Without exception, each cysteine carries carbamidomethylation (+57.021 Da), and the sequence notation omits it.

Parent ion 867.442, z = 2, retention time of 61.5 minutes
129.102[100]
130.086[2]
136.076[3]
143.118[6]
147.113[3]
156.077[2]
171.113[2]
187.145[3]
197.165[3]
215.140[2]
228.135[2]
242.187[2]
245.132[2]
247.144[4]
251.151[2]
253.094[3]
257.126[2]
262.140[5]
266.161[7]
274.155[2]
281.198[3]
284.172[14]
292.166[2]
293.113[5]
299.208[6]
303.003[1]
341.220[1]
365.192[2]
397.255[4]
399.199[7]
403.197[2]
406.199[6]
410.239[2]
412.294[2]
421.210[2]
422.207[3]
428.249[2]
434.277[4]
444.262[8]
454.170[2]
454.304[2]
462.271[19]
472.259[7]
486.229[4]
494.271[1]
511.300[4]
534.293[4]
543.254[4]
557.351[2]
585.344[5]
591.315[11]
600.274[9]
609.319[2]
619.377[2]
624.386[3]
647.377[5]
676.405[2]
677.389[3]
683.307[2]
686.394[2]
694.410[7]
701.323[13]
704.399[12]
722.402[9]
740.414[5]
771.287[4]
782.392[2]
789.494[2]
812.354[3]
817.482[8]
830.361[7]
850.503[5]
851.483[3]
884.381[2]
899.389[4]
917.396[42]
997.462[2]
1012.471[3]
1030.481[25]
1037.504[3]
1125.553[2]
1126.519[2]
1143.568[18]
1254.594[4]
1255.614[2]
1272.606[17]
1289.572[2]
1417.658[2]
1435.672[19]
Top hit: GLKYELISETGGSHDK - near certain
Mods: none
Theoretical neutral mass: 1732.8632 Da
Explained intensity: 74%
Fragment matches:
129.102 → y1-H2O
130.086 → y1-NH3
136.076 → immonium Y
143.118 → a2
147.113 → y1
171.113 → b2
242.187 → internal-LK
253.094 → internal-HD
262.140 → y2
281.198 → b3-H2O
292.166 → internal-KY
293.113 → internal-YE
299.208 → b3
399.199 → y3
403.197 → internal-KYE-H2O
406.199 → internal-YEL
421.210 → internal-KYE
434.277 → a4
444.262 → b4-H2O
462.271 → b4
486.229 → y4
534.293 → internal-LKYE
543.254 → y5
591.315 → b5
600.274 → y6
676.405 → a6
683.307 → y7-H2O
686.394 → b6-H2O
701.323 → y7
704.399 → b6
782.392 → y14²⁺
812.354 → y8-H2O
817.482 → b7
830.361 → y8
899.389 → y9-H2O
917.396 → y9
1012.471 → y10-H2O
1030.481 → y10
1125.553 → y11-H2O
1143.568 → y11
1254.594 → y12-H2O
1272.606 → y12
1417.658 → y13-H2O
1435.672 → y13

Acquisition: Organism of origin: Homo sapiens. The sample: material: cell line; strain: OVCAR5. Proteolytic enzyme: trypsin. Fragmentation technique: HCD.